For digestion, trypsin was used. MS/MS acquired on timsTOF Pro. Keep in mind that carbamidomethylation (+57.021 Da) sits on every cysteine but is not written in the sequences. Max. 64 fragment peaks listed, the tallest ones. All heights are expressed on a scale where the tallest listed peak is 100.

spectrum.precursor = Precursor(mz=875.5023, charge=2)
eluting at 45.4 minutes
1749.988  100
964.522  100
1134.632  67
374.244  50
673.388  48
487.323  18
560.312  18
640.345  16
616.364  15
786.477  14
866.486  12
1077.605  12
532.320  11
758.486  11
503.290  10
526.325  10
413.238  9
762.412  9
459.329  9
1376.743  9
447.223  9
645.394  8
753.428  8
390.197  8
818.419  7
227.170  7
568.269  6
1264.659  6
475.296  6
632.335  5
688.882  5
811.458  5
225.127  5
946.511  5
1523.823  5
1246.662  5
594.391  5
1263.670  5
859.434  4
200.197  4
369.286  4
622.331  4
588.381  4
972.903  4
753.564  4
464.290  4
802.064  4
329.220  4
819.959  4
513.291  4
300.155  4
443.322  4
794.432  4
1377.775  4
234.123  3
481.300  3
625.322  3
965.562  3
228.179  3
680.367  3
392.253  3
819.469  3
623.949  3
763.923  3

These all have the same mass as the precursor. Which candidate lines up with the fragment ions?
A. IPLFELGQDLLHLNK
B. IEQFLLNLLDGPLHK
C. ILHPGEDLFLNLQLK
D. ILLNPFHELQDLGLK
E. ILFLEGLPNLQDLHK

Candidate E.

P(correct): 99%
Peaks accounted for: [(300.155, "internal LEG"), (374.244, "b3"), (413.238, "internal LEGL"), (447.223, "internal FLEG"), (487.323, "b4"), (503.290, "internal LFLE"), (568.269, "internal PNLQD"), (616.364, "b5"), (622.331, "y5-H2O"), (632.335, "y11++"), (640.345, "y5"), (645.394, "a6"), (673.388, "b6"), (680.367, "y12-NH3++"), (688.882, "y12++"), (753.428, "y6"), (758.486, "a7"), (762.412, "y13++"), (786.477, "b7"), (866.486, "p-H2O++"), (946.511, "y8-H2O"), (964.522, "y8"), (1077.605, "y9"), (1134.632, "y10"), (1246.662, "y11-NH3"), (1263.670, "y11"), (1376.743, "y12"), (1523.823, "y13"), (1749.988, "p")]